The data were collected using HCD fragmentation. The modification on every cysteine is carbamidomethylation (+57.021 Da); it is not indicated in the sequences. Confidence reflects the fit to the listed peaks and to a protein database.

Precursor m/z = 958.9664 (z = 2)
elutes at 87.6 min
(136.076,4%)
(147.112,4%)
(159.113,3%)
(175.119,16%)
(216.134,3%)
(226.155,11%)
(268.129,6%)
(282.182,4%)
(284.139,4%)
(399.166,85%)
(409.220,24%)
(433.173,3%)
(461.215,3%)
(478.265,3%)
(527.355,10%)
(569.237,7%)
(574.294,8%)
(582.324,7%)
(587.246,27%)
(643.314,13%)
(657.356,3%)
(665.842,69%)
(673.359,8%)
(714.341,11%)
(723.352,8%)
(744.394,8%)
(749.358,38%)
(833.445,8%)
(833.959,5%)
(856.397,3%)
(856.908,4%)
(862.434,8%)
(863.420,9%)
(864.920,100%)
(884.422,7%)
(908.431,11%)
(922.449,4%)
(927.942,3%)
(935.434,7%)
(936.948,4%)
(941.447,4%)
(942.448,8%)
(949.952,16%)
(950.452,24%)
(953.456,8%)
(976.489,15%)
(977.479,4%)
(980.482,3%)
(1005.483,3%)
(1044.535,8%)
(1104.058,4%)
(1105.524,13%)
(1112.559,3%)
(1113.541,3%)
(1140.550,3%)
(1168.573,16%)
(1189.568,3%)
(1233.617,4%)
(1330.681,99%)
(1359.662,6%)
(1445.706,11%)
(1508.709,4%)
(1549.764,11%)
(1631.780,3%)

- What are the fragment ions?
  - y1, 175.119
- y3, 409.220
- y6, 749.358
- y7, 862.434
- y8, 976.489
- y9, 1105.524
- y10, 1233.617
- y11, 1330.681
- y11++, 665.842
- y12, 1445.706
- y12++, 723.352
- y13, 1631.780
- y14++, 864.920
- y15++, 908.431
- b5, 587.246
- b8, 941.447
- b10, 1168.573
- b13, 1508.709
- y12-H2O++, 714.341
- y14-NH3++, 856.397
- b3-H2O, 268.129
- b5-H2O, 569.237
- precursor-H2O++, 949.952
- precursor-NH3++, 950.452
- int. PK, 226.155
- int. PW, 284.139
- int. PWD, 399.166
- int. PKENL, 582.324
- imm(Y), 136.076

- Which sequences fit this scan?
  TSPWDPKENLPQDYAR (secure, 99%)